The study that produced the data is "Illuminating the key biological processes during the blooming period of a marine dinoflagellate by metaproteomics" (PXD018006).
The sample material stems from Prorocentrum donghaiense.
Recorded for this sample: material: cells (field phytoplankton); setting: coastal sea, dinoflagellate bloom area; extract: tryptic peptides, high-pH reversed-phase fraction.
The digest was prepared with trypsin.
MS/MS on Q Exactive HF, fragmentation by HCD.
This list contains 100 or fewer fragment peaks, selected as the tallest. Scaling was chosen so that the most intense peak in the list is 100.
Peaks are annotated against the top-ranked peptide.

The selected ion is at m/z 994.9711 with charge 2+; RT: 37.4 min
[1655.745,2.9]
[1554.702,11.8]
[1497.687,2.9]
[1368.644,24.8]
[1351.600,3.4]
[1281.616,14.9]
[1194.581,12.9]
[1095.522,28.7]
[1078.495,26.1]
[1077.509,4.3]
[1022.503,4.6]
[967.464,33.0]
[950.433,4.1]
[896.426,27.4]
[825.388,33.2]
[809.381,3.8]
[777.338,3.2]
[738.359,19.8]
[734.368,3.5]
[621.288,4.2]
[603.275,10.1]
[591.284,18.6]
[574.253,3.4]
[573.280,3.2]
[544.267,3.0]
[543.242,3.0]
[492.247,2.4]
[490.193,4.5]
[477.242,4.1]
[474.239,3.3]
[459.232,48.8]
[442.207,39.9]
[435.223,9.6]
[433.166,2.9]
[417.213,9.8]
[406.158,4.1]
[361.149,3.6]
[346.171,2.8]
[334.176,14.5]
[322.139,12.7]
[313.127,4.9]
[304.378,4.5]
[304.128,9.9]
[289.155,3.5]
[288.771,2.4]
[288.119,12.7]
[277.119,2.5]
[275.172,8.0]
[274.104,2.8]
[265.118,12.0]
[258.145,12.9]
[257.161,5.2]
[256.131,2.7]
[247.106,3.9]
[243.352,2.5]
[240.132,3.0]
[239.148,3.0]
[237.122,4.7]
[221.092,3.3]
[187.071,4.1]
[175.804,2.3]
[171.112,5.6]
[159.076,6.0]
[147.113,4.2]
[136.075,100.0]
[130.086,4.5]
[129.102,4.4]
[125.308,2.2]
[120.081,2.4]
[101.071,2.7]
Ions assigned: [(147.113, "y1+"), (275.172, "y2+"), (477.242, "y3+"), (591.284, "y4+"), (738.359, "y5+"), (825.388, "y6+"), (896.426, "y7+"), (967.464, "y8+"), (1095.522, "y9+"), (1194.581, "y10+"), (1281.616, "y11+"), (1368.644, "y12+"), (1497.687, "y13+"), (1554.702, "y14+"), (1655.745, "y15+"), (171.112, "b2+"), (334.176, "b3+"), (435.223, "b4+"), (492.247, "b5+"), (621.288, "b6+"), (129.102, "y1-H2O+"), (130.086, "y1-NH3+"), (257.161, "y2-H2O+"), (258.145, "y2-NH3+"), (459.232, "y3-H2O+"), (573.280, "y4-H2O+"), (574.253, "y4-NH3+"), (950.433, "y8-NH3+"), (1077.509, "y9-H2O+"), (1078.495, "y9-NH3+"), (417.213, "b4-H2O+"), (474.239, "b5-H2O+"), (603.275, "b6-H2O+"), (777.338, "b8-H2O+"), (159.076, "internal TG"), (187.071, "internal GE"), (221.092, "internal GY"), (237.122, "internal YT-CO"), (247.106, "internal YT-H2O"), (265.118, "internal YT"), (274.104, "internal GES"), (288.119, "internal TGE"), (304.128, "internal GYT-H2O"), (322.139, "internal GYT"), (101.071, "immonium Q"), (120.081, "immonium F"), (136.075, "immonium Y")]
Call: LGYTGESSVQAASFNW[+15.9949]QK
Match probability: 90%
Chemical formula: C88H129N23O30; Calculated mass: 1987.9276 Da; Precursor error: +0.0 ppm; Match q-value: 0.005; Order taken from the database: L1-G2